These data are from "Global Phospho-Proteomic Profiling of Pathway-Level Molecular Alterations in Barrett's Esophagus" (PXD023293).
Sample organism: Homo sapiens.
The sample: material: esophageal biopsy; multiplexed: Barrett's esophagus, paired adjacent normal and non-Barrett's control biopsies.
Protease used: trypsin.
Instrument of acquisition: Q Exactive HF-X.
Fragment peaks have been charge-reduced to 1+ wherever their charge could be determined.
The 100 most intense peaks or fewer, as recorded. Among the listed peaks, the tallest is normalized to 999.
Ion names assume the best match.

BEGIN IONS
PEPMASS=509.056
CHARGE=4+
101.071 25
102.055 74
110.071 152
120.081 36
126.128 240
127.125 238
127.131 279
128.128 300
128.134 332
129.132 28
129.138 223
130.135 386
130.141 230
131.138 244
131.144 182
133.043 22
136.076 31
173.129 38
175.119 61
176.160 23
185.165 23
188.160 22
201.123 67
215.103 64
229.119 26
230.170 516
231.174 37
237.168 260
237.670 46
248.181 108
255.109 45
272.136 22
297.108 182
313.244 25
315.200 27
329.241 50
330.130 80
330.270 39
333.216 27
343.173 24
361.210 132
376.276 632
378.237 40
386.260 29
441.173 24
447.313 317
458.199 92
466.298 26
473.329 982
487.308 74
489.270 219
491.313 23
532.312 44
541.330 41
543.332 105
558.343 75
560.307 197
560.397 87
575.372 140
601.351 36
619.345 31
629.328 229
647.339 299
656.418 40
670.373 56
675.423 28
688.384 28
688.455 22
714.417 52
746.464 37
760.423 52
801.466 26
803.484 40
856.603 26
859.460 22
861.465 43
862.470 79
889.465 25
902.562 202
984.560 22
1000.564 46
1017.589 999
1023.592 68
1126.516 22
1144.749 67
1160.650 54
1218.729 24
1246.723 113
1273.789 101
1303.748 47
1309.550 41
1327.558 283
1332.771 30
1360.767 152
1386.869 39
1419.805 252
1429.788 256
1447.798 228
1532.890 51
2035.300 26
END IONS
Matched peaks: imm. Q at 101.071; imm. E at 102.055; reporter ion at 126.128; reporter ion at 127.125; reporter ion at 127.131; reporter ion at 128.128; reporter ion at 128.134; reporter ion at 129.132; reporter ion at 129.138; reporter ion at 130.135; reporter ion at 130.141; reporter ion at 131.138; reporter ion at 131.144; int SI-28 at 173.129; int SI at 201.123; intact tag at 230.170; intact tag iso1 at 231.174; y2^2 at 237.168; y2^2 iso1 at 237.670; a1 at 333.216; b1 at 361.210; y1 at 376.276; y2 at 473.329; int EK(+229.16) at 487.308; b2 at 489.270; a3 at 532.312; y12^3 at 558.343; b3 at 560.307; int EK(+229.16)GG at 601.351; a4 at 619.345; b4-18 at 629.328; b4 at 647.339; y4-17 at 656.418; b5 at 760.423; a6 at 861.465; b6 at 889.465; y7 at 1144.749; a7 at 1218.729; b7 at 1246.723; y8 at 1273.789; b8 at 1303.748; a9 at 1332.771; b9 at 1360.767; y9 at 1386.869; a10 at 1419.805; b10-18 at 1429.788; b10 at 1447.798
Top candidate: (+229.16)-MQASIEK(+229.16)GGSLPK(+229.16)
Estimated confidence: confident
Formula: C81[13C]12H160N19[15N]3O25S
Calculated monoisotopic mass: 2032.1959 Da
From protein: Nucleophosmin (NPM1, P06748)
Position in protein: 251-263
Taxon: Homo sapiens
Neutral mass: 2032.195 Da